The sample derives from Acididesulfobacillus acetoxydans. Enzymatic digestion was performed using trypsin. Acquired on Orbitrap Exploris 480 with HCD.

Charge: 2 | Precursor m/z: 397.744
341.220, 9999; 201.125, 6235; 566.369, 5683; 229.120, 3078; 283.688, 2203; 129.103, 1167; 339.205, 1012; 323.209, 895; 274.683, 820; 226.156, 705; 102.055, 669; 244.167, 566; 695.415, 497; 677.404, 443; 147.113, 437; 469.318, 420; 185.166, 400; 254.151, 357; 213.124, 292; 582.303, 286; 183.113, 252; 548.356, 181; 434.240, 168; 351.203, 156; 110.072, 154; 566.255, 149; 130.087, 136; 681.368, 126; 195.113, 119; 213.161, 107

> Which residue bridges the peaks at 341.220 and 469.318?
For a gap of 128.098, the match is lysine (K), with residue mass 128.095.

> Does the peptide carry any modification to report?
No modifications to list.

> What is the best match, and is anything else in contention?
VEPKPPK
Confidence: 0.99

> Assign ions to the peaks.
341.220 -> y3+ | 201.125 -> a2+ | 566.369 -> y5+ | 229.120 -> b2+ | 283.688 -> y5++ | 129.103 -> y1-H2O+ | 339.205 -> y6-H2O++ | 323.209 -> y3-H2O+ | 226.156 -> y2-H2O+ | 102.055 -> E immonium | 244.167 -> y2+ | 695.415 -> y6+ | 677.404 -> y6-H2O+ | 147.113 -> y1+ | 469.318 -> y4+ | 130.087 -> y1-NH3+ | 195.113 -> int PP

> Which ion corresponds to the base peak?
The signal at m/z 341.220 is annotated y3+: the last 3 residues (PPK), charge 1+.